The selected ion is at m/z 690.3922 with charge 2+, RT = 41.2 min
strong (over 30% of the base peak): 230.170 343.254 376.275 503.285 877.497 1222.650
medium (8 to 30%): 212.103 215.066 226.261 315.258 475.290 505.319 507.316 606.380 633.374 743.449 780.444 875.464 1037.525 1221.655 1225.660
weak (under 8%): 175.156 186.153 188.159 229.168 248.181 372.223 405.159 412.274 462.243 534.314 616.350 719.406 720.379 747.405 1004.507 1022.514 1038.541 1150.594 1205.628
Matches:
1. (+229.16)-LC(+57.02)PFQEK(+229.16), probability 0.99
Elemental formula: C57[13C]8H104N12[15N]2O16S
Monoisotopic mass: 1378.7685 Da
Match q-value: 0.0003
Protein: General transcription factor IIH subunit 1 (GTF2H1, P32780)
Location: 505-511
Taxon: Homo sapiens
Observed mass: 1378.770 Da
Labelled peaks: cleaved tag (230.170); y(5) (877.497); b(2) (503.285); b(1) (343.254); y(1) (376.275); a(1) (315.258); y(6) (1037.525); a(2) (475.290); y(2) (505.319); y(3) (633.374); y(4) (780.444); b(5) (875.464); b(4) (747.405); a(4) (719.406); y(3)-NH3 (616.350); b(6) (1004.507); internal-C(+57.02)PF (405.159)

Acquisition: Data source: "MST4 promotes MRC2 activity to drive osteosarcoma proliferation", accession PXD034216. The sample derives from Homo sapiens. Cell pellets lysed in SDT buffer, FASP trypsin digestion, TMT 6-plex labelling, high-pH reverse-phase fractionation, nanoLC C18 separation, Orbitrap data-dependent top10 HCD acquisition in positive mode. The sample: strain: SaOS-2; material: osteosarcoma cells; tmt mix: MST4 overexpression and empty vector control, three replicates each. Protease used: trypsin. The instrument in this experiment was Orbitrap Fusion; ions were fragmented by HCD.